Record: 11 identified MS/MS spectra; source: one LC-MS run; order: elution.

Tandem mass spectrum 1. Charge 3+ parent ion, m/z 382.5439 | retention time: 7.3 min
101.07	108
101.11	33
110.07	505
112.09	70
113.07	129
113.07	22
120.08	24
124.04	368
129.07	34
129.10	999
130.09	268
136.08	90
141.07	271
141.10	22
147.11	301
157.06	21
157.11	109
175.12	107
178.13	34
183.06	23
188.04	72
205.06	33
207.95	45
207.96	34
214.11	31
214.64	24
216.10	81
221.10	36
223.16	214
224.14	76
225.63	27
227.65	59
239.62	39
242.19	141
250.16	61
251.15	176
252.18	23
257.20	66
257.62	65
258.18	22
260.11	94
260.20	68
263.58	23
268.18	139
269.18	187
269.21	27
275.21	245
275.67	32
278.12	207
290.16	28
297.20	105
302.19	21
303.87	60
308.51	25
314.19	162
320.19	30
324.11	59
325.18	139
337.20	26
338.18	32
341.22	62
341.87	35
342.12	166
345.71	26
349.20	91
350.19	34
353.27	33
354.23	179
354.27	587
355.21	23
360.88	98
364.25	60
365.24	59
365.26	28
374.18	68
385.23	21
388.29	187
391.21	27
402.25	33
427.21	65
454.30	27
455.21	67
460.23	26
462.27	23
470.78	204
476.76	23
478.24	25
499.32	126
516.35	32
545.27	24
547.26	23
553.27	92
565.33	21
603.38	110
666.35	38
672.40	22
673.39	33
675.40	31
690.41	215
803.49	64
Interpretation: GM[Oxidation]HISSQIKK with an M+1 precursor
Confidence in the match: confident
Molecular formula: C48H85N15O15S
Assignments: {"imm. Q": 101.07, "imm. K": 101.11, "imm. H": 110.07, "y1-H2O": 129.10, "y1-NH3": 130.09, "b2-CH4SO": 141.07, "y1": 147.11, "b2": 205.06, "y4-NH3^2": 250.16, "y2-H2O": 257.20, "y2-NH3": 258.18, "y2": 275.21, "b3-CH4SO": 278.12, "y5^2": 302.19, "y8^3": 314.19, "b3-H2O": 324.11, "y6-NH3^2": 337.20, "int(HIS)": 338.18, "b3": 342.12, "y6^2": 345.71, "p-CH4SO^3": 360.88, "y3": 388.29, "b4-CH4SO": 391.21, "y7^2": 402.25, "a4": 427.21, "b4": 455.21, "y8-NH3^2": 462.27, "y8^2": 470.78, "b5-CH4SO": 478.24, "y4-NH3": 499.32, "y4": 516.35, "y5": 603.38, "y6-H2O": 672.40, "y6-NH3": 673.39, "y6": 690.41, "y7": 803.49}

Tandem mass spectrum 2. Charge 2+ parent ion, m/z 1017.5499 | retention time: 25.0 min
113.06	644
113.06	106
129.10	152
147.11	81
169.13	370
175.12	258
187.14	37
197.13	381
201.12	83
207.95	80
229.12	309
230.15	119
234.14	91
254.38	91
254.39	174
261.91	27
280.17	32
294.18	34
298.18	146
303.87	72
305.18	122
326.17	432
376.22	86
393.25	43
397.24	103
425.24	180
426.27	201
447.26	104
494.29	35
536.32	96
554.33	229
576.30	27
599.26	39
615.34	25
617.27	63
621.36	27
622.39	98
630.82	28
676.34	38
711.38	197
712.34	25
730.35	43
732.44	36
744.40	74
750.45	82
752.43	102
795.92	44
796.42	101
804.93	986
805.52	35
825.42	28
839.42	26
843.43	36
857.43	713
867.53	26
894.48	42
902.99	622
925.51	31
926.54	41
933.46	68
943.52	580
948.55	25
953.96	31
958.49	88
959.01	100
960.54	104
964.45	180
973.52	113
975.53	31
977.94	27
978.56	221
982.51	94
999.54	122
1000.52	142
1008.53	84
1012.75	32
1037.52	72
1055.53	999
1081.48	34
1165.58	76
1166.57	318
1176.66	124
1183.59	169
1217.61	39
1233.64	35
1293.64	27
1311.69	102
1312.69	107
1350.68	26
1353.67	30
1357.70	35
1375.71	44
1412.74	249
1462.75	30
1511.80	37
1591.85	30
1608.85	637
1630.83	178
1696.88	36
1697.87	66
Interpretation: VEPVPVTKQPTPPSEAAASK with an M+1 precursor
Confidence in the match: confident
Molecular formula: C90H149N23O30
Assignments: {"y1-H2O": 129.10, "y1": 147.11, "int(PV-CO)": 169.13, "int(PV)": 197.13, "a2": 201.12, "b2": 229.12, "int(TK)": 230.15, "y2": 234.14, "int(PVP)": 294.18, "a3": 298.18, "y3": 305.18, "b3": 326.17, "y4": 376.22, "int(PVPV)": 393.25, "a4": 397.24, "b4": 425.24, "int(PVTK)": 426.27, "y5": 447.26, "int(PVPVT)": 494.29, "int(PVTKQ)": 554.33, "y6": 576.30, "b6": 621.36, "int(PVPVTK)": 622.39, "y16-H2O^2": 795.92, "y16-NH3^2": 796.42, "y16^2": 804.93, "y9-H2O": 839.42, "y9": 857.43, "y18-NH3^2": 894.48, "y18^2": 902.99, "b9-H2O": 960.54, "b9": 978.56, "p-NH3^2": 1008.53, "y11-H2O": 1037.52, "y11": 1055.53, "y12-H2O": 1165.58, "y12-NH3": 1166.57, "b11": 1176.66, "y12": 1183.59, "y13": 1311.69, "y13 isotope": 1312.69, "y14": 1412.74, "y15": 1511.80, "y16": 1608.85}

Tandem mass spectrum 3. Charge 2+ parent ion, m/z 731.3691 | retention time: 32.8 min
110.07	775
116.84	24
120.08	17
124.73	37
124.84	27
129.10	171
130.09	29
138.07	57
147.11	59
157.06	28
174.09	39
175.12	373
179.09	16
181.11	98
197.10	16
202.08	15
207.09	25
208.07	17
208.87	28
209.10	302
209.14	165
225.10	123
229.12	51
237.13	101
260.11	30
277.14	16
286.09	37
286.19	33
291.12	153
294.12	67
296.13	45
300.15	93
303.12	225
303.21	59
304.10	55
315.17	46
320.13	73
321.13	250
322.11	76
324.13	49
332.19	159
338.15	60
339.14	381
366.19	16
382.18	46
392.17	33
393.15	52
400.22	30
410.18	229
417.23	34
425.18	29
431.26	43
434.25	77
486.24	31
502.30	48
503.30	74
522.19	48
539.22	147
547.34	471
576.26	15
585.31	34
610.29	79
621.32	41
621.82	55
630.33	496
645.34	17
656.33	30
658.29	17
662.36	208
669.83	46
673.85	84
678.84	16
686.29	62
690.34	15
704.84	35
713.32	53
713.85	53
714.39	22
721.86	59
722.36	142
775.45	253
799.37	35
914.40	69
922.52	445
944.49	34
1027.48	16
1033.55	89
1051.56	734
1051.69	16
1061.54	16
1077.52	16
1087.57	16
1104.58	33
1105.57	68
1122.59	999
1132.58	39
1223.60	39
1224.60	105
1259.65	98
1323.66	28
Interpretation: NSHAEFLDIMKR with an M+1 precursor
Confidence in the match: confident
Molecular formula: C63H101N19O19S
Assignments: {"imm. H": 110.07, "imm. F": 120.08, "a2": 174.09, "y1": 175.12, "int(HA-CO)": 181.11, "int(SH-CO)": 197.10, "b2": 202.08, "int(SH-H2O)": 207.09, "int(HA)": 209.10, "int(SH)": 225.10, "int(LD)": 229.12, "y2-NH3": 286.19, "int(SHA)": 296.13, "y2": 303.21, "int(HAE-H2O)": 320.13, "b3-H2O": 321.13, "b3-NH3": 322.11, "int(HAE)": 338.15, "b3": 339.14, "a4": 382.18, "b4-H2O": 392.17, "b4-NH3": 393.15, "b4": 410.18, "y3-NH3": 417.23, "int(SHAE)": 425.18, "y3": 434.25, "b5-NH3": 522.19, "b5": 539.22, "y4": 547.34, "y10-H2O^2": 621.32, "y10-H2O^2 isotope": 621.82, "y10^2": 630.33, "y5-NH3": 645.34, "a6": 658.29, "y5": 662.36, "y11^2": 673.85, "b6": 686.29, "p-H2O^2": 721.86, "p-NH3^2": 722.36, "y6": 775.45, "b7": 799.37, "b8": 914.40, "y7": 922.52, "b9": 1027.48, "y8-H2O": 1033.55, "y8": 1051.56, "y9-H2O": 1104.58, "y9-NH3": 1105.57, "y9": 1122.59, "y10": 1259.65}

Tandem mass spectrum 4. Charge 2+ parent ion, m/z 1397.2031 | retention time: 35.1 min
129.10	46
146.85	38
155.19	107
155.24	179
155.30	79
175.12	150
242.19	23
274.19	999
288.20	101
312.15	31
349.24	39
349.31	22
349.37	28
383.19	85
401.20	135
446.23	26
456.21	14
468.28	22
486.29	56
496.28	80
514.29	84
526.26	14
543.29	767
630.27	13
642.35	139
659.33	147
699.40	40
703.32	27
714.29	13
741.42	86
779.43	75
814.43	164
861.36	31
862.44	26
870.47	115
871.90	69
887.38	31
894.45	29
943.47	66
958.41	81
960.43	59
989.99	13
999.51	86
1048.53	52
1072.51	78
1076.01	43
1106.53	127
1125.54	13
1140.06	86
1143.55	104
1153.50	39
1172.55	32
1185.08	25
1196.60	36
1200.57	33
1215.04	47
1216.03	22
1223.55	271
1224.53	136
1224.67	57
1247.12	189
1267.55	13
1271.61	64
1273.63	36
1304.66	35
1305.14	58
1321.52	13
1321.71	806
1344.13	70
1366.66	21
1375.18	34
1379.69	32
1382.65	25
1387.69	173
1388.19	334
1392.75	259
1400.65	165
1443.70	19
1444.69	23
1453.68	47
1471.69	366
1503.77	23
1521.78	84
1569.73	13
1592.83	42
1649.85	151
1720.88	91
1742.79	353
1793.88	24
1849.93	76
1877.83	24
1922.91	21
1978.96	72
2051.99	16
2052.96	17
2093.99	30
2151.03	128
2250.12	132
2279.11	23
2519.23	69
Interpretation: ALDTLKGDEEAGAEAPPKEEVVPGDVR with an M+1 precursor
Confidence in the match: confident
Molecular formula: C119H194N32O45
Assignments: {"y1": 175.12, "int(LK)": 242.19, "y2": 274.19, "b4-H2O": 383.19, "b4": 401.20, "y4": 446.23, "a5": 486.29, "b5-H2O": 496.28, "b5": 514.29, "y5-NH3": 526.26, "y5": 543.29, "y6": 642.35, "b7": 699.40, "y7": 741.42, "b8": 814.43, "y8": 870.47, "b9": 943.47, "y19^2": 989.99, "y9": 999.51, "b10": 1072.51, "y22^2": 1140.06, "b11": 1143.55, "y23^2": 1196.60, "b12": 1200.57, "y24^2": 1247.12, "b13": 1271.61, "y12": 1321.71, "b14-H2O": 1382.65, "p-H2O^2": 1387.69, "p-NH3^2": 1388.19, "y13": 1392.75, "b14": 1400.65, "a15": 1443.70, "b15-H2O": 1453.68, "b15": 1471.69, "y14-H2O": 1503.77, "y14": 1521.78, "y15": 1592.83, "y16": 1649.85, "y17": 1720.88, "b18": 1793.88, "y18": 1849.93, "b19": 1922.91, "y19": 1978.96, "b20": 2051.99, "y20": 2093.99, "b21": 2151.03, "b22": 2250.12, "y22": 2279.11, "b25": 2519.23}

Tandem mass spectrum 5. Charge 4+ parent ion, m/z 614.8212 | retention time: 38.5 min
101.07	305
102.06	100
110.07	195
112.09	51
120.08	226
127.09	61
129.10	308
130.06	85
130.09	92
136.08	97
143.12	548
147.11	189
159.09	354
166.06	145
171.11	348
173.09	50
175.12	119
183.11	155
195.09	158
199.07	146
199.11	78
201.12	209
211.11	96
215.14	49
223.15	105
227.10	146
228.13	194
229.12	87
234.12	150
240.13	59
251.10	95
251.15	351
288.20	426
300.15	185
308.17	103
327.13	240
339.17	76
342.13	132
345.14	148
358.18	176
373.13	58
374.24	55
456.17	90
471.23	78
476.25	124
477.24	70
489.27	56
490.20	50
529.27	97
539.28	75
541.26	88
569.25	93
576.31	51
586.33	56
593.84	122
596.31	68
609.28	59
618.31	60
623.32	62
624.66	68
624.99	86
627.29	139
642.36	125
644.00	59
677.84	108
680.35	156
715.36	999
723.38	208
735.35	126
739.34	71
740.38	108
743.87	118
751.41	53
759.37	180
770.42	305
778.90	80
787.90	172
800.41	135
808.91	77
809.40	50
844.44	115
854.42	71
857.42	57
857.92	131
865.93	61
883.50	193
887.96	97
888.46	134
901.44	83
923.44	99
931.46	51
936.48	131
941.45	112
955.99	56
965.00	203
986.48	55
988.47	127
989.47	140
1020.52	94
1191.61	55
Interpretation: AVEVQGPSLESGDHGKIKFPTMK with an M+1 precursor
Confidence in the match: confident
Molecular formula: C108H175N29O34S
Assignments: {"imm. Q": 101.07, "imm. E": 102.06, "imm. H": 110.07, "imm. F": 120.08, "y1-H2O": 129.10, "y1-NH3": 130.09, "a2": 143.12, "y1": 147.11, "b2": 171.11, "b3": 300.15, "y4": 476.25, "y10^2": 593.84, "y5": 623.32, "y17^3": 624.66, "y17^3 isotope": 624.99, "y13^2": 723.38, "y6": 751.41, "y14-H2O^2": 778.90, "y14^2": 787.90, "y15^2": 844.44, "y16^2": 887.96, "y16^2 isotope": 888.46, "y17^2": 936.48, "y18-H2O^2": 955.99, "y18^2": 965.00, "y19-NH3^2": 1020.52}

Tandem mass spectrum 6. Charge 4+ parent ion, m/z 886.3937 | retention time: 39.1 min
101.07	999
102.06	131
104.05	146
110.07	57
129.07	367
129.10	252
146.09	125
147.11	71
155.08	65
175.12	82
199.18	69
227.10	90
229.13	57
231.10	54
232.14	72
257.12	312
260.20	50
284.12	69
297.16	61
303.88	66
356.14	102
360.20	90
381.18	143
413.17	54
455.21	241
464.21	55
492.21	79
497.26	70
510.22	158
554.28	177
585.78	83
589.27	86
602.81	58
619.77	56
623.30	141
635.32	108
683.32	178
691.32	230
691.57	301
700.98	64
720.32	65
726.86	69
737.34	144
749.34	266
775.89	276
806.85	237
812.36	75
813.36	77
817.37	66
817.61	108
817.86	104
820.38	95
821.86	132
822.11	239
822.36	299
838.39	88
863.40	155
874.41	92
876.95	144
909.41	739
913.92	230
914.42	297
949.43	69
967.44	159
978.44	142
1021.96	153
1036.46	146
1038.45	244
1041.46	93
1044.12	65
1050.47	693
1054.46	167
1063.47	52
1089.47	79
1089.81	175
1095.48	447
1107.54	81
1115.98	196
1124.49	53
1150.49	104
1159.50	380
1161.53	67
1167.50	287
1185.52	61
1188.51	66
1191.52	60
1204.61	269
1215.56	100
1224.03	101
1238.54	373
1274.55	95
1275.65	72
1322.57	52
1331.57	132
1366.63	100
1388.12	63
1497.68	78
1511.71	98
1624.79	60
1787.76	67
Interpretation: GAQPGPEELNTESMGSETLDMKAEEPEEGHQGR with an M+2 precursor
Confidence in the match: confident
Molecular formula: C143H226N42O59S2
Assignments: {"a2": 101.07, "imm. E": 102.06, "imm. M": 104.05, "imm. H": 110.07, "b2": 129.07, "int(PG)": 155.08, "y1": 175.12, "int(PE)": 227.10, "a3": 229.13, "int(TE)": 231.10, "y2": 232.14, "b3": 257.12, "int(GPE)": 284.12, "int(AQP)": 297.16, "int(PEE)": 356.14, "y3": 360.20, "int(PGPE)": 381.18, "int(GPEE)": 413.17, "y8^2": 455.21, "y4": 497.26, "int(PGPEE)": 510.22, "y5": 554.28, "y11^2": 619.77, "int(PGPEEL)": 623.30, "y6": 683.32, "y13^2": 749.34, "y14^2": 806.85, "y7": 812.36, "y7 isotope": 813.36, "y30^4": 821.86, "y30^4 isotope": 822.11, "y30^4 2nd isotope": 822.36, "y15^2": 863.40, "y8": 909.41, "y16^2": 913.92, "y16^2 isotope": 914.42, "y17^2": 978.44, "y18^2": 1021.96, "y9": 1038.45, "y19-H2O^2": 1041.46, "y28^3": 1044.12, "y19^2": 1050.47, "y30^3": 1095.48, "y20^2": 1115.98, "y21^2": 1159.50, "y10": 1167.50, "y22^2": 1224.03, "y11": 1238.54, "y23^2": 1274.55, "y24-H2O^2": 1322.57, "y24^2": 1331.57, "y12": 1366.63, "y25^2": 1388.12, "y13": 1497.68}

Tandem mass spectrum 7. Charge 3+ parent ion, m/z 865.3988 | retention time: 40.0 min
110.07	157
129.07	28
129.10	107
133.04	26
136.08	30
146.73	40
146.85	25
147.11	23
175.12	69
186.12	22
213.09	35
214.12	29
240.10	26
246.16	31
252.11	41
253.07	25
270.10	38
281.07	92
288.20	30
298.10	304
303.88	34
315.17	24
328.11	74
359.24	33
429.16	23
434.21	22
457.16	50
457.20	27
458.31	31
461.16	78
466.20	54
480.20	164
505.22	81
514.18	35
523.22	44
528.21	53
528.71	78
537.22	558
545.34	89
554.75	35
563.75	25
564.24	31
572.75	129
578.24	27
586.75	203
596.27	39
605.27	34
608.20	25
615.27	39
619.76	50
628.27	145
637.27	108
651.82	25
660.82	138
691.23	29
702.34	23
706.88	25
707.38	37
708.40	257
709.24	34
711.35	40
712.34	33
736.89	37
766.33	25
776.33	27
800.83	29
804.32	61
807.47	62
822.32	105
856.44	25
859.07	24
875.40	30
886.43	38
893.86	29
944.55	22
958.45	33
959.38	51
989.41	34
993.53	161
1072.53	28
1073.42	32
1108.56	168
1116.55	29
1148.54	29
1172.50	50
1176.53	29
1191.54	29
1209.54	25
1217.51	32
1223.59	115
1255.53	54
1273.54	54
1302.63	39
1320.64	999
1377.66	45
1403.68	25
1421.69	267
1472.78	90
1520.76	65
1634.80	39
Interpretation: C[Carbamidomethyl]HYM[Oxidation]TIHNVTPDDEGVYSVIAR with an M+1 precursor
Confidence in the match: confident
Molecular formula: C111H169N31O37S2
Assignments: {"imm. H": 110.07, "a1": 133.04, "imm. Y": 136.08, "y1": 175.12, "int(NV-CO)": 186.12, "int(PD)": 213.09, "int(NV)": 214.12, "y2": 246.16, "int(HN)": 252.11, "a2": 270.10, "b2": 298.10, "int(NVT)": 315.17, "int(PDD)": 328.11, "y3": 359.24, "int(TPDD)": 429.16, "int(PDDE)": 457.16, "y4": 458.31, "b3": 461.16, "b7^2": 480.20, "int(PDDEG)": 514.18, "b8-H2O^2": 528.21, "b8-NH3^2": 528.71, "b8^2": 537.22, "y5": 545.34, "b9-NH3^2": 578.24, "b9^2": 586.75, "b4": 608.20, "b10-H2O^2": 628.27, "b10^2": 637.27, "y12-H2O^2": 651.82, "y12^2": 660.82, "b5-H2O": 691.23, "y13-H2O^2": 702.34, "y6": 708.40, "b5": 709.24, "y13^2": 711.35, "b13^2": 800.83, "b6-H2O": 804.32, "y7": 807.47, "b6": 822.32, "p-H2O^3": 859.07, "y16^2": 886.43, "b15^2": 893.86, "b7": 959.38, "y9": 993.53, "y10": 1108.56, "y20-CH4SO^2": 1116.55, "y20^2": 1148.54, "b9": 1172.50, "b10-CH4SO": 1209.54, "y11": 1223.59, "b10-H2O": 1255.53, "b10": 1273.54, "y12-H2O": 1302.63, "y12": 1320.64, "y13-H2O": 1403.68, "y13": 1421.69, "y14": 1520.76, "y15": 1634.80}

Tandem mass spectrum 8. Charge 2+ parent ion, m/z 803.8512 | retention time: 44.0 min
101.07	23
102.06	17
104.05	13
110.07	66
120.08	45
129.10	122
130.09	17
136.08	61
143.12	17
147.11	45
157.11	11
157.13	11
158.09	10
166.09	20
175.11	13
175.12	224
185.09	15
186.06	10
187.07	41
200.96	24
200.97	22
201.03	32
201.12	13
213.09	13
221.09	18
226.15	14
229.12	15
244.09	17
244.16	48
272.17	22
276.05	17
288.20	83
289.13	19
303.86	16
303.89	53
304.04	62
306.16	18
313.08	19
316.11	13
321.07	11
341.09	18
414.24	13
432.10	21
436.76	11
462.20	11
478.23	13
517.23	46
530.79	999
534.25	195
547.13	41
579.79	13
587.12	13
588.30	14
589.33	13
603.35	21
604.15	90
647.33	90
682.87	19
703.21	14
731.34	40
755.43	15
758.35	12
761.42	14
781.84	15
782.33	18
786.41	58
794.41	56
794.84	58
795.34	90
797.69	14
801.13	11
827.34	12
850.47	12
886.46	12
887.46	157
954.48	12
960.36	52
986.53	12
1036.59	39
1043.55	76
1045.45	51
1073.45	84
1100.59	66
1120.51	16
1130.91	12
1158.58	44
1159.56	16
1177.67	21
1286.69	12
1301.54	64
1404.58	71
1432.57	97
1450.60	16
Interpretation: C[Pyro-carbamidomethyl]C[Carbamidomethyl]QDGVTRLPMMR
Confidence in the match: fairly confident
Assignments: {"imm. Q": 101.07, "imm. M": 104.05, "y1-H2O": 157.11, "y1-NH3": 158.09, "y1": 175.12, "int(VT)": 201.12, "int(QD)": 244.09, "a2": 276.05, "y2-NH3": 289.13, "b2": 304.04, "y2": 306.16, "int(GVTR)": 414.24, "b3": 432.10, "y4-NH3": 517.23, "y9^2": 530.79, "y4": 534.25, "b4": 547.13, "y10-NH3^2": 579.79, "b5-NH3": 587.12, "y10^2": 588.30, "b5": 604.15, "y5": 647.33, "b6": 703.21, "y6-NH3": 786.41, "p-H2O^2": 794.84, "p-NH3^2": 795.34, "y7-NH3": 887.46, "b8": 960.36, "y8-NH3": 986.53, "y9-NH3": 1043.55, "a9": 1045.45, "b9": 1073.45, "y10-NH3": 1158.58, "b11": 1301.54, "a12": 1404.58, "b12": 1432.57}

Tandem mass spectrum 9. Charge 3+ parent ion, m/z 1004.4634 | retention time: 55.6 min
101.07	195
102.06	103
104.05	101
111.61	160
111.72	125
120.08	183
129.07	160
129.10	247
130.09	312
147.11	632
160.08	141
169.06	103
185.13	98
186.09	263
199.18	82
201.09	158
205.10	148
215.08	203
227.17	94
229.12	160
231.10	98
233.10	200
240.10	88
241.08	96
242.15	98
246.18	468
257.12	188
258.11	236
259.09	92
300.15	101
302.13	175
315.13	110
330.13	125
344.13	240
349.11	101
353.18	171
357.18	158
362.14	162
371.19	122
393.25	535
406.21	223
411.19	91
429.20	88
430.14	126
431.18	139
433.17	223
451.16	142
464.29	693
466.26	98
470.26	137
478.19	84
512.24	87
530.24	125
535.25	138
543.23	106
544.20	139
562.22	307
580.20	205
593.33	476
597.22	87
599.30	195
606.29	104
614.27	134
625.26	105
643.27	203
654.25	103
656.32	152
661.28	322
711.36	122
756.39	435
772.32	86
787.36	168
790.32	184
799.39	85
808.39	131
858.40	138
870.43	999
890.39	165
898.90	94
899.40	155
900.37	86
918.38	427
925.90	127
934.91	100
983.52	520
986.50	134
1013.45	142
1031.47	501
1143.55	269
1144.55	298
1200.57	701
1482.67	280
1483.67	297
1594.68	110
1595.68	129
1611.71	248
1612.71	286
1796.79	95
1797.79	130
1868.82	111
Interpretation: MTEAEVEQLLAGQED[Dehydrated]ANGC[Carbamidomethyl]INYEAFVK
Confidence in the match: fairly confident
Molecular formula: C129H199N33O46S2
Assignments: {"imm. Q": 101.07, "imm. E": 102.06, "imm. M": 104.05, "imm. F": 120.08, "int(AG)": 129.07, "y1-H2O": 129.10, "y1-NH3": 130.09, "y1": 147.11, "int(D[Dehydrated]A)": 169.06, "int(LA)": 185.13, "int(GQ)": 186.09, "int(LL-CO)": 199.18, "int(EA)": 201.09, "a2": 205.10, "b2-H2O": 215.08, "int(LL)": 227.17, "int(EV)": 229.12, "int(TE)": 231.10, "b2": 233.10, "int(EQ-H2O)": 240.10, "int(QL)": 242.15, "y2": 246.18, "int(AGQ)": 257.12, "int(EQ)": 258.11, "int(AEV)": 300.15, "int(TEA)": 302.13, "int(GQE)": 315.13, "int(EAE)": 330.13, "b3-H2O": 344.13, "int(EQL-H2O)": 353.18, "int(VEQ)": 357.18, "b3": 362.14, "int(EQL)": 371.19, "y3": 393.25, "int(EAEV)": 429.20, "int(TEAE)": 431.18, "b4": 433.17, "y4": 464.29, "int(VEQL)": 470.26, "int(NYEA)": 478.19, "b5-H2O": 544.20, "b5": 562.22, "y5": 593.33, "b6-H2O": 643.27, "b6": 661.28, "y6": 756.39, "b7-H2O": 772.32, "b7": 790.32, "y7": 870.43, "y16-NH3^2": 890.39, "y16^2": 898.90, "y16^2 isotope": 899.40, "b8-H2O": 900.37, "b8": 918.38, "y17-NH3^2": 925.90, "y8": 983.52, "b9": 1031.47, "y9": 1143.55, "b10": 1144.55, "y10": 1200.57, "y13": 1482.67, "y13 isotope": 1483.67, "y14-NH3": 1594.68, "y14-NH3 isotope": 1595.68, "y14": 1611.71, "y14 isotope": 1612.71, "y16": 1796.79, "y16 isotope": 1797.79, "b18": 1868.82}

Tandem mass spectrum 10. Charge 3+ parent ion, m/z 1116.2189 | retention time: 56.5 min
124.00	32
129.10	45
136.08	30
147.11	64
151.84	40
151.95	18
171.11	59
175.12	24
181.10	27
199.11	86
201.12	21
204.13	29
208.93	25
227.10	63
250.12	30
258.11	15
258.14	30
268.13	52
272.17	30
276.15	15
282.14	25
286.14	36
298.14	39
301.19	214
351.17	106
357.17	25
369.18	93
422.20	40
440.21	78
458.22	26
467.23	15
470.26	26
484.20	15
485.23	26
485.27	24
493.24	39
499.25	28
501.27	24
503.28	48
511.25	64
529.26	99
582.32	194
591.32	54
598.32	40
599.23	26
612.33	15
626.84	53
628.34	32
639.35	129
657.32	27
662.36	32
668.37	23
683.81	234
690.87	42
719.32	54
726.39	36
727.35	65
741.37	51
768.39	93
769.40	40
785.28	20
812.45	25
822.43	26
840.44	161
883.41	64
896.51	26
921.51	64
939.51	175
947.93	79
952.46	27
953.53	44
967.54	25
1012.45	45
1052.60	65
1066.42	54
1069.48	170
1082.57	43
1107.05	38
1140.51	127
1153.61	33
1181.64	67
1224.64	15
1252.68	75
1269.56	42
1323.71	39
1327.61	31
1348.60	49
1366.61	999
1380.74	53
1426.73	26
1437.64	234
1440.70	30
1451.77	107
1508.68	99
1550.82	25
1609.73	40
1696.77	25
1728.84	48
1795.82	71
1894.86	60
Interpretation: VAGEGALELVLEAAGAPTSTAAPEAGEDEGPPSPGK with an M+1 precursor
Confidence in the match: confident
Molecular formula: C143H229N37O55
Assignments: {"y1-H2O": 129.10, "y1": 147.11, "b2": 171.11, "int(PT-H2O)": 181.10, "int(PT)": 199.11, "y2": 204.13, "int(PE)": 227.10, "int(AGE)": 258.11, "int(PTS-H2O)": 268.13, "int(PPS)": 282.14, "int(PTS)": 286.14, "int(APE)": 298.14, "y3": 301.19, "b4": 357.17, "int(AAPE)": 369.18, "int(PTSTA)": 458.22, "b6-H2O": 467.23, "int(PEAGE)": 484.20, "b6": 485.23, "y5": 485.27, "int(PTSTAA)": 529.26, "y6": 582.32, "b7": 598.32, "int(PEAGED)": 599.23, "y7": 639.35, "y14^2": 683.81, "y15^2": 719.32, "b8": 727.35, "y8": 768.39, "a9": 812.45, "b9-H2O": 822.43, "b9": 840.44, "y9": 883.41, "b10-H2O": 921.51, "b10": 939.51, "y20^2": 947.93, "y10": 1012.45, "b11": 1052.60, "y11": 1069.48, "y12": 1140.51, "b12": 1181.64, "b13": 1252.68, "y13": 1269.56, "b14": 1323.71, "y14-H2O": 1348.60, "y14": 1366.61, "b15": 1380.74, "y15": 1437.64, "b16": 1451.77, "y16": 1508.68, "y17": 1609.73, "y18": 1696.77, "y20": 1894.86}

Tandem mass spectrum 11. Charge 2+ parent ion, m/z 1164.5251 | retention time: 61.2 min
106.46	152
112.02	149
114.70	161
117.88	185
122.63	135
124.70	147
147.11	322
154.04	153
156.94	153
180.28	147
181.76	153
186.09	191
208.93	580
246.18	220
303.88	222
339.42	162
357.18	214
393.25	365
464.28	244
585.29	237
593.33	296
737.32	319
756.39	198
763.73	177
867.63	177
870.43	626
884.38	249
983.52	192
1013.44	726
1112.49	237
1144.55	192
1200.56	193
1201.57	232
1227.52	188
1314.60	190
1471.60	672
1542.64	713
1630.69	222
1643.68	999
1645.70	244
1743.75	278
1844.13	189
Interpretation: GLVDAEVTADEDVEFSC[Carbamidomethyl]EVSR with an M+1 precursor
Confidence in the match: fairly confident
Molecular formula: C96H151N25O40S
Assignments: {"b6": 585.29, "y6": 737.32, "y7": 884.38, "y8": 1013.44, "y9": 1112.49, "y10": 1227.52, "b13": 1314.60, "y12": 1471.60, "y13": 1542.64, "y14": 1643.68}

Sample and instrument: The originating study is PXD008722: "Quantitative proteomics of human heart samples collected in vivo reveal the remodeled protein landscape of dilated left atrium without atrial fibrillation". Species: Homo sapiens. Recorded for this sample: material: right atrium biopsy; clinical group: mitral valve regurgitation; fraction: 12. Cleavage enzyme: trypsin. Setup: Q Exactive, HCD.